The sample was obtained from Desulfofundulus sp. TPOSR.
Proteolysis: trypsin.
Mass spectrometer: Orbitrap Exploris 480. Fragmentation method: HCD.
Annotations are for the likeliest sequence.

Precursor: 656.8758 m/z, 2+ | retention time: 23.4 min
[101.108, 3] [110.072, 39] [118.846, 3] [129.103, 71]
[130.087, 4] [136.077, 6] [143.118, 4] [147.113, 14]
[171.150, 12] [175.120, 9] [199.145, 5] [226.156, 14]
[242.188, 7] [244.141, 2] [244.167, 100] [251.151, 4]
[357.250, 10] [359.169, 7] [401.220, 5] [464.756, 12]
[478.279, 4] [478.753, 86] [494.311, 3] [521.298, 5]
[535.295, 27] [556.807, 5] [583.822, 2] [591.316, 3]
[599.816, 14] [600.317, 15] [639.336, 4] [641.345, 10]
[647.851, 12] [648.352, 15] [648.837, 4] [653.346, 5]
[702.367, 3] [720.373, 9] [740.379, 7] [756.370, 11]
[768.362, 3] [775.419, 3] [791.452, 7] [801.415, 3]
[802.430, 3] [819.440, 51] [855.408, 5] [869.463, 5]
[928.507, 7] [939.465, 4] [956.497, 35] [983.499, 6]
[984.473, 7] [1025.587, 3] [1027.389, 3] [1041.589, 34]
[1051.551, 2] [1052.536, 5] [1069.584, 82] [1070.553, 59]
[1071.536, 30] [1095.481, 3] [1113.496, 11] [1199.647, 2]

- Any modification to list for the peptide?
  No modifications to list.

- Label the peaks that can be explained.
    244.17 y2
  478.75 b8^2
  1069.58 b9
  129.10 y1-H2O
  819.44 b7
  110.07 imm(H)
  956.50 b8
  1041.59 a9
  535.30 b9^2
  226.16 y2-H2O
  147.11 y1
  357.25 y3
  720.37 b6
  359.17 b3
  928.51 a8
  401.22 b7-H2O^2
  251.15 int(HL)
  130.09 y1-NH3
  939.47 b8-NH3
  101.11 imm(K)
  494.31 y4
  583.82 b10^2
  244.14 b2

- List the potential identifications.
  RSDFITVHLPK (very high)
Looks chimeric with: IKSNIDYGVFR (2+), giving y1 175.12, b2 242.19, y4 478.28, y5 641.35, y6 756.37, y8 983.50